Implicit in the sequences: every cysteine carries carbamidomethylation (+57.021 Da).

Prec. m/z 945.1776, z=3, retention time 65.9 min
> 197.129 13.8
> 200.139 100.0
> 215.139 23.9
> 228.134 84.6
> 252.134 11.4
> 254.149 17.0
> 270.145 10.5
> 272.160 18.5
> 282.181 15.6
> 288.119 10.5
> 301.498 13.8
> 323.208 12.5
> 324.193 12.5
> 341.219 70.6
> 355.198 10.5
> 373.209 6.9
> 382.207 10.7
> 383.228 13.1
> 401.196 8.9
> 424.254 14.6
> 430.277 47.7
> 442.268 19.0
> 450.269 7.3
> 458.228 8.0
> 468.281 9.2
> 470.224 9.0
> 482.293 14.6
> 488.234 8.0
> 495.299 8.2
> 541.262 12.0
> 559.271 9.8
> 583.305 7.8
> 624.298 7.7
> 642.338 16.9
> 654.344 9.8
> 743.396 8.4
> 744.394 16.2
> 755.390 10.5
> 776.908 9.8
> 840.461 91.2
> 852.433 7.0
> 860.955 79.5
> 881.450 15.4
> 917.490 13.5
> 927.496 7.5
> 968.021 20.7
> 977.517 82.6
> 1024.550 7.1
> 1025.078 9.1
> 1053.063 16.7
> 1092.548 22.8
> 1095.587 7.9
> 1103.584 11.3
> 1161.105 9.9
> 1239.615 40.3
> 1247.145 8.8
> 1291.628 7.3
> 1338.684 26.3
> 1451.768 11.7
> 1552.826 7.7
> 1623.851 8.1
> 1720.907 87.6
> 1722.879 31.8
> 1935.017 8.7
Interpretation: NLLTADTGLTLPATLVFDHPTPDAIAR - high
Precursor error: +3.1 ppm; Intensity explained: 81%; Cleavages seen: 20 of 26; Neutral mass: 2832.511 Da
Assignments: {"197.129": "int. LT-H2O", "200.139": "a2", "215.139": "int. LT", "228.134": "b2", "252.134": "int. PAT-H2O", "254.149": "int. TGL-H2O", "270.145": "int. PAT", "272.160": "int. TGL", "282.181": "int. LPA", "288.119": "int. TAD", "323.208": "b3-H2O", "324.193": "b3-NH3", "341.219": "b3", "373.209": "int. TGLT", "383.228": "int. TLPA", "424.254": "b4-H2O", "430.277": "y4", "442.268": "b4", "495.299": "b5-H2O", "743.396": "y7", "776.908": "y14^2", "840.461": "y8", "852.433": "y16-NH3^2", "860.955": "y16^2", "917.490": "y17^2", "968.021": "y18^2", "977.517": "y9", "1024.550": "y19^2", "1053.063": "y20^2", "1092.548": "y10", "1095.587": "b11-H2O", "1103.584": "y21^2", "1161.105": "y22^2", "1239.615": "y11", "1247.145": "y24^2", "1338.684": "y12", "1451.768": "y13", "1552.826": "y14", "1623.851": "y15", "1720.907": "y16", "1935.017": "y18"}

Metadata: Source species: Streptomyces peucetius subsp. caesius. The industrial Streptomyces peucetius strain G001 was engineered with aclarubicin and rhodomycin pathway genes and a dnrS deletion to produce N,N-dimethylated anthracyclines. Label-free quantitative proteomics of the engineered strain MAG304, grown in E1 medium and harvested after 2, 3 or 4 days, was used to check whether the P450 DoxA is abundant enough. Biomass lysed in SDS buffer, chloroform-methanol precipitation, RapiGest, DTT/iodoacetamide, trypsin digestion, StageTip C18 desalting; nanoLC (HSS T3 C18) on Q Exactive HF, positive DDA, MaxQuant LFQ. Digest: trypsin. The mass spectrometer used was Q Exactive HF, with HCD as the fragmentation method.